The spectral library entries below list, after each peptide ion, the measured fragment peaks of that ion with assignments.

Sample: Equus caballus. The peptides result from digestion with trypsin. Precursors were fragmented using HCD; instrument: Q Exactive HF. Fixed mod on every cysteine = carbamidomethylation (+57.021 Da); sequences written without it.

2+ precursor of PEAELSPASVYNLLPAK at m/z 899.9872
	{129.103, 31} "y1-H2O"
	{130.087, 15} "y1-NH3"
	{136.076, 45} "immonium Y"
	{147.114, 32} "y1"
	{169.098, 14} "int(PA)"
	{171.114, 14}
	{173.129, 26}
	{175.121, 19}
	{199.109, 39} "a2"
	{201.089, 15} "int(EA)"
	{201.124, 26} "y2-NH3"
	{215.140, 14}
	{227.104, 69} "b2"
	{244.166, 18}
	{249.161, 17}
	{298.142, 55} "b3"
	{315.204, 77} "y3"
	{361.065, 18}
	{399.186, 14}
	{406.087, 33}
	{427.183, 63} "b4"
	{512.276, 25} "a5"
	{514.211, 13}
	{540.269, 29} "b5"
	{579.788, 22}
	{609.288, 13} "b6-H2O"
	{627.300, 29} "b6"
	{745.394, 18}
	{818.488, 13} "y7"
	{832.428, 15}
	{858.472, 22}
	{872.960, 13}
	{1052.510, 15}
	{1158.567, 29}
	{1165.590, 15}
	{1172.674, 100} "y11"
	{1259.707, 63} "y12"
	{1264.659, 19}
	{1372.791, 23} "y13"
	{1572.867, 15} "y15"
Match probability: 99%

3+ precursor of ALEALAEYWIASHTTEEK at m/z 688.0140
	{147.113, 8} "y1"
	{157.134, 100} "a2"
	{159.092, 14} "immonium W"
	{173.093, 9} "int(EA-CO)"
	{185.129, 63} "b2"
	{201.088, 30} "int(EA)"
	{201.121, 5}
	{215.140, 7} "int(LE-CO)"
	{243.136, 8} "int(LE)"
	{256.168, 6} "int(ALA)"
	{258.146, 6} "y2-H2O"
	{272.174, 6}
	{276.157, 9} "y2"
	{296.163, 12} "b3-H2O"
	{314.173, 44} "b3"
	{350.151, 8} "int(YW)"
	{364.151, 11} "int(AEY)"
	{367.200, 7} "b4-H2O"
	{385.210, 23} "b4"
	{506.249, 6} "y4"
	{550.230, 6} "int(AEYW)"
	{601.298, 10} "y10++"
	{607.293, 10} "y5"
	{663.314, 6}
	{682.832, 12} "y11++"
	{744.354, 12} "y6"
	{747.352, 10} "y12++"
	{782.869, 15} "y13++"
	{822.419, 8}
	{831.387, 24} "y7"
	{839.413, 10} "y14++"
	{874.933, 10} "y15++"
	{884.417, 5} "y8-H2O"
	{902.424, 59} "y8"
	{939.455, 7} "y16++"
	{1015.510, 47} "y9"
	{1201.588, 37} "y10"
	{1364.656, 22} "y11"
	{1493.695, 10} "y12"
	{1564.734, 8} "y13"
Match probability: 99%